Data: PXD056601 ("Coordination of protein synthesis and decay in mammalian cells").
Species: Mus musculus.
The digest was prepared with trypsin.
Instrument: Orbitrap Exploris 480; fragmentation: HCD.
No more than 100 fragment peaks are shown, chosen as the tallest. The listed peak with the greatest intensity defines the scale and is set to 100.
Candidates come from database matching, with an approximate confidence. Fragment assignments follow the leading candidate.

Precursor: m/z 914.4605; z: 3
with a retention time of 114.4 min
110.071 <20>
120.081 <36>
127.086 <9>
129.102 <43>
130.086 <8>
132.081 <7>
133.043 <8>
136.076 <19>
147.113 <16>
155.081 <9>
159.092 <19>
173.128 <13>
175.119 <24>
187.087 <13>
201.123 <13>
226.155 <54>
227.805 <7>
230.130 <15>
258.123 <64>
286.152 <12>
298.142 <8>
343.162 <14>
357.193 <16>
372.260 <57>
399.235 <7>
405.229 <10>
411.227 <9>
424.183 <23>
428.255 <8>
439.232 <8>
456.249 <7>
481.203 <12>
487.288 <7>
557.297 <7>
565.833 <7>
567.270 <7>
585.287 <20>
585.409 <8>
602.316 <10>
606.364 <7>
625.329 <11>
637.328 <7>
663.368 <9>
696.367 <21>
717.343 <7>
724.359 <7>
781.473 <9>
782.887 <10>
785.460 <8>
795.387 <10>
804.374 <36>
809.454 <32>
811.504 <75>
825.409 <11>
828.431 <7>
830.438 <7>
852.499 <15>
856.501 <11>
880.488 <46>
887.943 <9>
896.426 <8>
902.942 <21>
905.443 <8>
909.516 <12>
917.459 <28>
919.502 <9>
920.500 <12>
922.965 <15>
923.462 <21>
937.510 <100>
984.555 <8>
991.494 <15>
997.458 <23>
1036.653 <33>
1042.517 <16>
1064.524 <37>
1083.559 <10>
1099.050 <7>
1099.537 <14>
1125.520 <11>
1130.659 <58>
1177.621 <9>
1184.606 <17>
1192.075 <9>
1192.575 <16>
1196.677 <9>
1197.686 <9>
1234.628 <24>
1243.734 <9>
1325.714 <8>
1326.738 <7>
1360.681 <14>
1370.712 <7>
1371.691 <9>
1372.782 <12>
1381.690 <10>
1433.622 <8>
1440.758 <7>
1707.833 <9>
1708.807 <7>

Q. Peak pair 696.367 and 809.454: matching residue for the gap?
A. A difference of 113.087 is observed; it matches leucine or isoleucine (L/I), residue mass 113.084.

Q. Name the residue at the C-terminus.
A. Lysine [K].

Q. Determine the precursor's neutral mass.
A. Take the m/z, subtract 1.00728, multiply what remains by 3, and you get 2740.360 Da.

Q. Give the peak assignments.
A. 120.081 imm. F; 129.102 y1-H2O; 130.086 y1-NH3; 147.113 y1; 286.152 b2; 298.142 internal PEA; 372.260 y3; 399.235 b3; 405.229 b7++; 411.227 internal IPEA; 424.183 internal PPND; 487.288 y4; 585.287 y5-NH3; 602.316 y5; 625.329 b5; 696.367 b6; 717.343 y6; 782.887 b15++; 804.374 y7; 809.454 b7; 830.438 b16-H2O++; 852.499 a8; 880.488 b8; 902.942 y16++; 909.516 a9; 917.459 y8; 919.502 b9-H2O; 937.510 b9; 1064.524 y9; 1177.621 y10; 1234.628 y11; 1360.681 b13; 1381.690 y12; 1707.833 y15

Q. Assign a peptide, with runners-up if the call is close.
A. ERIPEALAGPPNDFGLFLSDDDPKK (99%)
Probable second peptide in the scan: AWVWNTHADFADEC(+57.02)PKPELLAIR, charge 3, m/z 913.78; its peaks: 175.119 y1; 258.123 b2; 357.193 b3; 585.409 y5; 811.504 y7; 1036.653 y9; 1196.677 y10; 1440.758 y12